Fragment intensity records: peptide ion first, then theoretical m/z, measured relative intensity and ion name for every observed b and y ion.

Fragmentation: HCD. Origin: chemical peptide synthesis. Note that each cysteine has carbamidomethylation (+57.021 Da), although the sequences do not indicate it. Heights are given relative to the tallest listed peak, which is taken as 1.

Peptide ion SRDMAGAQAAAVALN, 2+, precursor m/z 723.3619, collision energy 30
1. peak(133.061, 0.210) <y1>
2. peak(246.145, 0.200) <y2>
3. peak(317.182, 0.080) <y3>
4. peak(409.185, 0.080) <b8^2+>
5. peak(416.250, 0.030) <y4>
6. peak(444.703, 0.380) <b9^2+>
7. peak(480.222, 0.800) <b10^2+>
8. peak(490.208, 0.010) <b4>
9. peak(515.740, 1.000) <b11^2+>
10. peak(561.245, 0.020) <b5>
11. peak(565.275, 0.380) <b12^2+>
12. peak(600.793, 0.110) <b13^2+>
13. peak(689.304, 0.030) <b7>
14. peak(817.362, 0.060) <b8>
15. peak(888.399, 0.070) <b9>
16. peak(959.436, 0.110) <b10>
17. peak(1030.474, 0.330) <b11>
18. peak(1129.542, 0.180) <b12>
19. peak(1200.579, 0.230) <b13>
20. peak(1313.663, 0.020) <b14>

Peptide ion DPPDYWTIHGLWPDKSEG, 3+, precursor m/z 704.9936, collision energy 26
1. peak(213.087, 0.350) <b2>
2. peak(310.140, 0.060) <b3>
3. peak(420.209, 0.050) <y4>
4. peak(425.167, 0.020) <b4>
5. peak(563.270, 0.070) <y10^2+>
6. peak(588.230, 0.030) <b5>
7. peak(632.289, 0.340) <y6>
8. peak(670.336, 0.060) <y12^2+>
9. peak(763.375, 0.130) <y13^2+>
10. peak(818.368, 0.110) <y7>
11. peak(844.907, 0.150) <y14^2+>
12. peak(902.420, 0.130) <y15^2+>
13. peak(950.947, 1.000) <y16^2+>
14. peak(988.473, 0.090) <y9>
15. peak(1125.532, 0.070) <y10>
16. peak(1339.664, 0.040) <y12>

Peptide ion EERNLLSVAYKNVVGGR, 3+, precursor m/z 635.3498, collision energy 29
1. peak(289.162, 0.091) <y3>
2. peak(365.222, 0.182) <y7^2+>
3. peak(388.230, 0.273) <y4>
4. peak(446.754, 0.182) <y8^2+>
5. peak(482.272, 0.182) <y9^2+>
6. peak(487.299, 0.182) <y5>
7. peak(601.342, 1.000) <y6>
8. peak(642.321, 0.091) <b5>
9. peak(709.375, 0.182) <b12^2+>
10. peak(729.437, 0.364) <y7>
11. peak(755.405, 0.091) <b6>
12. peak(842.437, 0.182) <b7>
13. peak(892.500, 0.273) <y8>
14. peak(941.505, 0.182) <b8>
15. peak(963.537, 0.182) <y9>
16. peak(1012.542, 0.364) <b9>
17. peak(1175.605, 0.182) <b10>

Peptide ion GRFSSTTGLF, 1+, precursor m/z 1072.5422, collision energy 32
1. peak(214.130, 0.420) <b2>
2. peak(361.198, 0.250) <b3>
3. peak(448.230, 0.160) <b4>
4. peak(535.262, 0.230) <b5>
5. peak(538.287, 0.110) <y5>
6. peak(636.310, 0.250) <b6>
7. peak(737.358, 0.200) <b7>
8. peak(794.379, 0.450) <b8>
9. peak(907.463, 1.000) <b9>

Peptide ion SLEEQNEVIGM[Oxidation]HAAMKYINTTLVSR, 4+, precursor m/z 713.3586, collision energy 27
1. peak(175.119, 0.100) <y1>
2. peak(201.123, 1.000) <b2>
3. peak(262.151, 0.067) <y2>
4. peak(330.166, 0.267) <b3>
5. peak(361.219, 0.067) <y3>
6. peak(474.303, 0.100) <y4>
7. peak(575.351, 0.133) <y5>
8. peak(597.846, 0.067) <y10^2+>
9. peak(603.643, 0.267) <y16^3+>
10. peak(641.338, 0.200) <y17^3+>
11. peak(674.361, 0.300) <y18^3+>
12. peak(676.399, 0.167) <y6>
13. peak(717.375, 0.100) <y19^3+>
14. peak(734.403, 0.100) <y13^2+>
15. peak(755.389, 0.567) <y20^3+>
16. peak(790.442, 0.200) <y7>
17. peak(798.075, 0.267) <y21^3+>
18. peak(802.932, 0.133) <y14^2+>
19. peak(841.089, 0.500) <y22^3+>
20. peak(876.450, 0.100) <y15^2+>
21. peak(884.104, 0.933) <y23^3+>
22. peak(903.526, 0.167) <y8>
23. peak(904.961, 0.567) <y16^2+>
24. peak(961.503, 0.400) <y17^2+>
25. peak(1011.037, 0.233) <y18^2+>
26. peak(1066.589, 0.100) <y9>
27. peak(1075.558, 0.100) <y19^2+>
28. peak(1132.580, 0.200) <y20^2+>

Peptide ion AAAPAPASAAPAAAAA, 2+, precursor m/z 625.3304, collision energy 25
1. peak(143.081, 0.539) <b2>
2. peak(161.092, 0.924) <y2>
3. peak(214.119, 0.641) <b3>
4. peak(232.129, 0.205) <y3>
5. peak(303.166, 0.051) <y4>
6. peak(311.171, 0.513) <b4>
7. peak(382.208, 1.000) <b5>
8. peak(471.256, 0.667) <y6>
9. peak(479.261, 0.051) <b6>
10. peak(542.293, 0.205) <y7>
11. peak(550.298, 0.128) <b7>
12. peak(613.330, 0.051) <y8>
13. peak(637.330, 0.333) <b8>
14. peak(708.367, 0.513) <b9>
15. peak(779.405, 0.898) <b10>
16. peak(868.452, 0.282) <y11>
17. peak(876.457, 0.436) <b11>
18. peak(947.495, 0.487) <b12>
19. peak(1018.532, 0.564) <b13>
20. peak(1036.542, 0.077) <y13>
21. peak(1089.569, 0.462) <b14>

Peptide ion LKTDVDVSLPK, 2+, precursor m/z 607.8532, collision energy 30
1. peak(147.113, 0.040) <y1>
2. peak(242.186, 0.350) <b2>
3. peak(244.166, 0.400) <y2>
4. peak(343.234, 0.050) <b3>
5. peak(357.250, 0.050) <y3>
6. peak(444.282, 0.060) <y4>
7. peak(458.261, 0.030) <b4>
8. peak(543.350, 0.090) <y5>
9. peak(551.311, 0.380) <y10^2+>
10. peak(557.329, 0.020) <b5>
11. peak(658.377, 0.080) <y6>
12. peak(672.356, 0.020) <b6>
13. peak(757.445, 0.110) <y7>
14. peak(771.425, 0.020) <b7>
15. peak(858.457, 0.050) <b8>
16. peak(872.472, 0.170) <y8>
17. peak(971.541, 0.080) <b9>
18. peak(973.520, 1.000) <y9>
19. peak(1101.615, 0.020) <y10>

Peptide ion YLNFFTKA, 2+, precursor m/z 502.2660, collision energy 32
1. peak(277.155, 0.690) <b2>
2. peak(319.198, 0.810) <y3>
3. peak(391.198, 0.280) <b3>
4. peak(466.266, 0.520) <y4>
5. peak(538.266, 0.090) <b4>
6. peak(613.334, 0.300) <y5>
7. peak(727.377, 1.000) <y6>
8. peak(840.461, 0.230) <y7>

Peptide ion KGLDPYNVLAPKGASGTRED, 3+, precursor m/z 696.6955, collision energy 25
1. peak(414.235, 0.667) <b4>
2. peak(509.252, 0.889) <y10^2+>
3. peak(544.770, 0.222) <y11^2+>
4. peak(792.348, 0.333) <y8>
5. peak(837.926, 1.000) <y16^2+>
6. peak(887.462, 0.222) <b8>
7. peak(895.439, 0.111) <y17^2+>
8. peak(980.492, 0.333) <y19^2+>
9. peak(1017.496, 0.333) <y10>
10. peak(1071.583, 0.333) <b10>

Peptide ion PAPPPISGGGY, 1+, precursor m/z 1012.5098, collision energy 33
1. peak(169.097, 0.040) <b2>
2. peak(266.150, 0.020) <b3>
3. peak(363.203, 0.030) <b4>
4. peak(440.178, 0.020) <y5>
5. peak(650.314, 0.130) <y7>
6. peak(660.372, 0.010) <b7>
7. peak(747.367, 0.480) <y8>
8. peak(844.420, 1.000) <y9>
9. peak(915.457, 0.020) <y10>

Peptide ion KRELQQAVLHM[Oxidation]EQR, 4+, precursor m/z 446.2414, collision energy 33
1. peak(143.105, 0.020) <b2^2+>
2. peak(175.119, 0.569) <y1>
3. peak(207.627, 0.059) <b3^2+>
4. peak(264.169, 0.412) <b4^2+>
5. peak(285.203, 0.078) <b2>
6. peak(290.131, 0.059) <y4^2+>
7. peak(303.178, 1.000) <y2>
8. peak(310.160, 0.020) <y7^3+>
9. peak(328.198, 0.294) <b5^2+>
10. peak(358.661, 0.882) <y5^2+>
11. peak(392.227, 0.157) <b6^2+>
12. peak(401.903, 0.118) <b10^3+>
13. peak(414.246, 0.196) <b3>
14. peak(415.203, 0.745) <y6^2+>
15. peak(427.746, 0.490) <b7^2+>
16. peak(432.220, 0.784) <y3>
17. peak(450.915, 0.039) <b11^3+>
18. peak(464.737, 0.392) <y7^2+>
19. peak(477.280, 0.529) <b8^2+>
20. peak(500.256, 0.686) <y8^2+>
21. peak(527.330, 0.353) <b4>
22. peak(533.822, 0.235) <b9^2+>
23. peak(551.955, 0.098) <y13^3+>
24. peak(564.285, 0.216) <y9^2+>
25. peak(579.255, 0.765) <y4>
26. peak(602.352, 0.098) <b10^2+>
27. peak(655.389, 0.294) <b5>
28. peak(716.314, 0.490) <y5>
29. peak(783.447, 0.039) <b6>
30. peak(829.398, 0.177) <y6>
31. peak(854.484, 0.039) <b7>
32. peak(928.467, 0.039) <y7>
33. peak(953.553, 0.059) <b8>
34. peak(1066.637, 0.039) <b9>

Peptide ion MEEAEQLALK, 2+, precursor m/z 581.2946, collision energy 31
1. peak(147.113, 0.160) <y1>
2. peak(260.197, 0.130) <y2>
3. peak(261.090, 0.760) <b2>
4. peak(331.234, 0.190) <y3>
5. peak(386.732, 0.020) <y7^2+>
6. peak(390.133, 0.190) <b3>
7. peak(444.318, 0.140) <y4>
8. peak(461.170, 0.040) <b4>
9. peak(572.377, 0.170) <y5>
10. peak(590.213, 0.020) <b5>
11. peak(701.419, 0.270) <y6>
12. peak(718.271, 0.010) <b6>
13. peak(772.456, 0.510) <y7>
14. peak(831.355, 0.020) <b7>
15. peak(901.499, 1.000) <y8>
16. peak(1030.542, 0.430) <y9>

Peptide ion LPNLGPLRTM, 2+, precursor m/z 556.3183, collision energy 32
1. peak(150.058, 0.010) <y1>
2. peak(211.144, 0.120) <b2>
3. peak(251.106, 0.020) <y2>
4. peak(309.176, 0.020) <y5^2+>
5. peak(325.187, 0.320) <b3>
6. peak(407.207, 0.040) <y3>
7. peak(431.269, 0.010) <b8^2+>
8. peak(438.271, 0.070) <b4>
9. peak(495.293, 0.030) <b5>
10. peak(499.776, 0.870) <y9^2+>
11. peak(520.291, 0.020) <y4>
12. peak(617.344, 0.390) <y5>
13. peak(674.365, 1.000) <y6>
14. peak(787.449, 0.390) <y7>
15. peak(901.492, 0.560) <y8>
16. peak(998.545, 0.150) <y9>

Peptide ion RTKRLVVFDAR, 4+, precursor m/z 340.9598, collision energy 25
1. peak(175.119, 0.120) <y1>
2. peak(181.095, 0.020) <y3^2+>
3. peak(219.150, 0.010) <b5^3+>
4. peak(246.156, 0.810) <y2>
5. peak(252.173, 0.030) <b6^3+>
6. peak(254.629, 0.080) <y4^2+>
7. peak(271.680, 0.050) <b4^2+>
8. peak(285.196, 0.050) <b7^3+>
9. peak(328.222, 0.060) <b5^2+>
10. peak(361.183, 0.990) <y3>
11. peak(372.561, 0.020) <b9^3+>
12. peak(377.756, 0.450) <b6^2+>
13. peak(427.290, 1.000) <b7^2+>
14. peak(500.824, 0.140) <b8^2+>
15. peak(508.251, 0.420) <y4>
16. peak(558.338, 0.030) <b9^2+>
17. peak(607.320, 0.010) <y5>